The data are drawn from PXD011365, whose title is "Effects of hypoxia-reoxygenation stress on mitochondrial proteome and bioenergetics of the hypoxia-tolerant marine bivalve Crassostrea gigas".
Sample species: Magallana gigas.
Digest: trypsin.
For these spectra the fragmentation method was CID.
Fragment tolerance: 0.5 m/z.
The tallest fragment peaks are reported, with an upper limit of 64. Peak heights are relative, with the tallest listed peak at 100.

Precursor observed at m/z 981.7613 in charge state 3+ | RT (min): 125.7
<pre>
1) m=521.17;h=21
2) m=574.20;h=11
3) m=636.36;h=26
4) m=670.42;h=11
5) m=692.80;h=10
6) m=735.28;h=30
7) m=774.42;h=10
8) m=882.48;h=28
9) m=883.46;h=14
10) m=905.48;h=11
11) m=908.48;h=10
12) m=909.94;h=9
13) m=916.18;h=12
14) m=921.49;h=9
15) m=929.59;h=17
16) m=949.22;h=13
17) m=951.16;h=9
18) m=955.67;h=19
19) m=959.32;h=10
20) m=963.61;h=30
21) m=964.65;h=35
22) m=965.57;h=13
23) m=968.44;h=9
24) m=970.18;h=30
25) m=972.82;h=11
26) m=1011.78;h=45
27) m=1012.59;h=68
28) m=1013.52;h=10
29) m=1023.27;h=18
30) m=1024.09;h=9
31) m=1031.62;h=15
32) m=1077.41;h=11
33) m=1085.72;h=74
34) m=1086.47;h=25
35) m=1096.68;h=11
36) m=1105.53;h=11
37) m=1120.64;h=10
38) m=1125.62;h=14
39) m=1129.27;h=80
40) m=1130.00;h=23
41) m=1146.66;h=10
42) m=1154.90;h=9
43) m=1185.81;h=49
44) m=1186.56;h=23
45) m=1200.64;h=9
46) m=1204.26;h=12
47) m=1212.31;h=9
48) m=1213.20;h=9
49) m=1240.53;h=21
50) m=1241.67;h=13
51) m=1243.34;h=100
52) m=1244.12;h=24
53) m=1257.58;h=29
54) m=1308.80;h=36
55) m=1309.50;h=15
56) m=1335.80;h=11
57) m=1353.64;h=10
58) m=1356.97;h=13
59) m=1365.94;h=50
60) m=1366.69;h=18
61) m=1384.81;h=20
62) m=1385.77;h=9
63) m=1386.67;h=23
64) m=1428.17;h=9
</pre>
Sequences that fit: {"VNNMDLSFPHQC(+57.02)FIDNEFVDSSDGR": "99%"}
PTMs: carbamidomethylation on C12
Elemental formula: C125H183N35O44S2
Share of listed intensity explained: 54%
Bond coverage: 15 of 24
Precursor neutral mass: 2942.262 Da
Residues whose order the peaks leave open: V1-N2, H10-F13, N16-E17, S21-R25
Matched peaks:
m/z 521.17: y5
m/z 574.20: b5
m/z 636.36: y6
m/z 670.42: b6-NH3
m/z 735.28: y7
m/z 774.42: b7
m/z 882.48: y8
m/z 883.46: y8 isotope
m/z 909.94: b15++
m/z 921.49: b8
m/z 963.61: y16++
m/z 1011.78: y17++ or y9
m/z 1031.62: b17++
m/z 1085.72: y18++
m/z 1125.62: y10
m/z 1129.27: y19++
m/z 1154.90: b19++
m/z 1185.81: y20++
m/z 1212.31: b20++
m/z 1240.53: y11
m/z 1241.67: y11 isotope
m/z 1243.34: y21++
m/z 1308.80: y22++
m/z 1353.64: y12
m/z 1356.97: b23++ or y23-H2O++
m/z 1365.94: y23++